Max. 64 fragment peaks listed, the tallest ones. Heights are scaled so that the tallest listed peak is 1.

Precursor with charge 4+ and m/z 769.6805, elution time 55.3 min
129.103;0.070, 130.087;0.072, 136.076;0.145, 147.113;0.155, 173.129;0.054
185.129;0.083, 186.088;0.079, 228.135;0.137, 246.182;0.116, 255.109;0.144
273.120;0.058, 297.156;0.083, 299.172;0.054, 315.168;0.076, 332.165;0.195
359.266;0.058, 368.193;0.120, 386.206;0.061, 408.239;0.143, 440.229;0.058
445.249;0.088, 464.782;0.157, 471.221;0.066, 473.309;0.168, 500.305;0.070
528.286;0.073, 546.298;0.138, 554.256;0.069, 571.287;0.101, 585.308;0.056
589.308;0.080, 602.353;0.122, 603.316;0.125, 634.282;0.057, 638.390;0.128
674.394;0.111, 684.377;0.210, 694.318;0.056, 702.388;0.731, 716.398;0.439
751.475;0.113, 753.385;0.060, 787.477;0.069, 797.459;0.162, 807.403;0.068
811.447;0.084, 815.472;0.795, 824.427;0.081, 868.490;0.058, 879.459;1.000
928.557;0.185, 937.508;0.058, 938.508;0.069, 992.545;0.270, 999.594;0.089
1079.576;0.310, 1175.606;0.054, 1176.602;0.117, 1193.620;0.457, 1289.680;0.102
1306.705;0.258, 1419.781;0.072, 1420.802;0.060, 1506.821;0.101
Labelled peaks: 147.113 is y1 +K, 246.182 is y2 +V, 359.266 is y3 +L, 473.309 is y4 +N, 602.353 is y5 +E, 716.398 is y6 +N, 879.459 is y7 +Y, 440.229 is y7++, 992.545 is y8 +L, 1079.576 is y9 +S, 1193.620 is y10 +N, 1306.705 is y11 +L, 1419.781 is y12 +I, 1506.821 is y13 +S, 185.129 is b2 +LA, 332.165 is b3 +M(+15.99), 445.249 is b4 +L, 546.298 is b5 +T, 603.316 is b6 +G, 702.388 is b7 +V, 815.472 is b8 +L, 928.557 is b9 +L, 999.594 is b10 +A, 129.103 is y1-H2O, 130.087 is y1-NH3, 1175.606 is y10-H2O, 1176.602 is y10-NH3, 1289.680 is y11-NH3, 528.286 is b5-H2O, 585.308 is b6-H2O, 638.390 is b7-CH4SO, 684.377 is b7-H2O, 751.475 is b8-CH4SO, 797.459 is b8-H2O, 674.394 is a7, 787.477 is a8, 186.088 is int AN, 228.135 is int LN, 255.109 is int NGT-H2O, 273.120 is int NGT, 297.156 is int LNS-H2O, 299.172 is int LAN, 315.168 is int LNS, 386.206 is int NGTL, 471.221 is int NENL, 136.076 is imm(Y)
Top candidate: LAM(+15.99)LTGVLLANGTLNASILNSLYNENLVK
Probability: 0.90
Other contenders: none in contention
PTMs: oxidation on M3 | Precursor mass error: +7.9 ppm | Intensity explained: 85% | Bond coverage: 22 of 28 | Source protein: eIF5-mimic protein 2 (BZW1, Q7L1Q6) | Residues: 150-178 | Precursor neutral mass: 3074.693 Da | Order not shown by the fragments: L1-A2, N11-A16

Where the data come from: Source species: Homo sapiens. The digest was prepared with trypsin. Acquired with HCD fragmentation.